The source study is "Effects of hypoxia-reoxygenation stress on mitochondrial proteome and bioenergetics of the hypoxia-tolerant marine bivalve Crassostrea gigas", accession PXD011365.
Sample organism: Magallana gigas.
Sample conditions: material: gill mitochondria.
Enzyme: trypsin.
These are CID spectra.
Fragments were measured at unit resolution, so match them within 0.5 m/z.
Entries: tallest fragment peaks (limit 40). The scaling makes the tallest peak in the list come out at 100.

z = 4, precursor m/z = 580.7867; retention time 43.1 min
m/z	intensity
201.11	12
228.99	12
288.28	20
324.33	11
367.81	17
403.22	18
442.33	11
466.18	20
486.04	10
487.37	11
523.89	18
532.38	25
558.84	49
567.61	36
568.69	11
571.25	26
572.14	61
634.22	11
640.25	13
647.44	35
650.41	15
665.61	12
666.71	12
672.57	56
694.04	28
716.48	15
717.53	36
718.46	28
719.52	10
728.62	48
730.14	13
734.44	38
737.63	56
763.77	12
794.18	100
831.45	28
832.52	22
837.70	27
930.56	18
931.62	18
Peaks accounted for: {"y2 +LR": 288.28, "y3 +D": 403.22, "y4 +E": 532.38, "y5 +D": 647.44, "y5 2+": 324.33, "y6 +S": 734.44, "y6 2+": 367.81, "y10 2+": 567.61, "b12 2+": 650.41, "b13 2+ +S": 694.04, "b14 2+ +S": 737.63, "b15 2+ +L": 794.18, "b16 2+ +S": 837.70, "b18 3+ +DE": 640.25, "y12-H2O 2+": 665.61, "y13-H2O 2+": 730.14, "b14-H2O 2+": 728.62, "b16 3+ or y10-H2O 2+": 558.84, "y6-H2O or b20 3+": 716.48}
Peptide matches: {"KALGSEEEEGRISSLSDEDLR": 0.99}
Theoretical neutral mass: 2319.1190 Da
Error: -0.6 ppm
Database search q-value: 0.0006
Residues the ladder does not order: K1-R11, L20-R21